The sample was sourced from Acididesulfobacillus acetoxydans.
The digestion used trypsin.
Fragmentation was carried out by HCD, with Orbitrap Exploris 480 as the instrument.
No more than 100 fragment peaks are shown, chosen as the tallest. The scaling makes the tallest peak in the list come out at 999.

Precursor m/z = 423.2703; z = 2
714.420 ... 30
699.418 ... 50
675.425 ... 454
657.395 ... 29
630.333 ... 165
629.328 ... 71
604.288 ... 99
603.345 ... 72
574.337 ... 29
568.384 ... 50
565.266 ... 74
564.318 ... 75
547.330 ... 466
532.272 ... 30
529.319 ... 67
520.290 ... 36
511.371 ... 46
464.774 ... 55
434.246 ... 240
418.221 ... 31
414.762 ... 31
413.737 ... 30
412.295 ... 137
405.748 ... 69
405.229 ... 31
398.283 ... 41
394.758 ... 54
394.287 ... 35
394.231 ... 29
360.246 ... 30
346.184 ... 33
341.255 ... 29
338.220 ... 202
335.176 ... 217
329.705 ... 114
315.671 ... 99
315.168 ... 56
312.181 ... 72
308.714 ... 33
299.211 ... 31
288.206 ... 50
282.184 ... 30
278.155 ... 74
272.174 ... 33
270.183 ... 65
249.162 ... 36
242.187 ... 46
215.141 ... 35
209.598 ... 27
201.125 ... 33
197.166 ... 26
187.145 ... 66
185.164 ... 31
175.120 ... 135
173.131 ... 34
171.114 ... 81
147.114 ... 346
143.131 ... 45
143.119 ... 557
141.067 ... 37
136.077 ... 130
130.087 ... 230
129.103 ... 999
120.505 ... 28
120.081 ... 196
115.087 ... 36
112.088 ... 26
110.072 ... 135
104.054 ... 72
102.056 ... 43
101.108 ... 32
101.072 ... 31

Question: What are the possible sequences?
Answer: GLKLVGMK
Estimated probability: 99%
Close rivals: none in contention

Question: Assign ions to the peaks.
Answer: 101.108: immonium K, 104.054: immonium M, 129.103: y1-H2O, 130.087: y1-NH3, 143.119: a2, 147.114: y1, 171.114: b2, 242.187: int LK, 270.183: int LVG, 278.155: y2, 282.184: b3-NH3, 299.211: b3, 329.705: y6-NH3^2, 335.176: y3, 338.220: y6^2, 341.255: int KLV, 394.287: b4-H2O, 394.758: y7^2, 412.295: b4, 434.246: y4, 547.330: y5, 568.384: b6, 675.425: y6

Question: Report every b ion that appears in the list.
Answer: b2, b3, b4 and b6.